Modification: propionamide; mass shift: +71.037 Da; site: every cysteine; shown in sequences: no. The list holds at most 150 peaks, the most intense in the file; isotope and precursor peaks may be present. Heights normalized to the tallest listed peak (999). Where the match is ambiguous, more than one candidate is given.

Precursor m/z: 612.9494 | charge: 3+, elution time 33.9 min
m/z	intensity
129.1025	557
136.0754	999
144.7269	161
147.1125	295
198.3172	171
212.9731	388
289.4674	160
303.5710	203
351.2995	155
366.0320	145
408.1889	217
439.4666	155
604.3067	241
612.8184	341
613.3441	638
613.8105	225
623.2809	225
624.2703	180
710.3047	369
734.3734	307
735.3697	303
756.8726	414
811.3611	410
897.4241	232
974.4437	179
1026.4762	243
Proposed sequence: KLVDDYYETSSQCSK (99%)
Elemental formula: C78H121N19O30S
Monoisotopic mass: 1835.8247 Da
Matched intensity: 49%
Bond coverage: 7 of 14
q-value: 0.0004
Organism: Bos taurus
Precursor neutral mass: 1835.826 Da
Stretches of unproven order: K1-Y6, S11-Q12, C13-S14
Peak assignments:
* 136.0754 = Imm-Y
* 129.1025 = y1-18
* 811.3611 = y7
* 710.3047 = y6
* 734.3734 = b6
* 147.1125 = y1
* 1026.4762 = b8
* 897.4241 = b7
* 623.2809 = y5
* 408.1889 = y3

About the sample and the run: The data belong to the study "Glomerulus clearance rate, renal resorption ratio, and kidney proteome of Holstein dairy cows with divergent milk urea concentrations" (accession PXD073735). In terms of species, the sample is from Bos taurus. Sample details: strain: German Holstein; material: kidney cortex and medulla; medium: total mixed ration, 15% crude protein. Protein cleavage by trypsin. Acquisition was done on Q Exactive HF.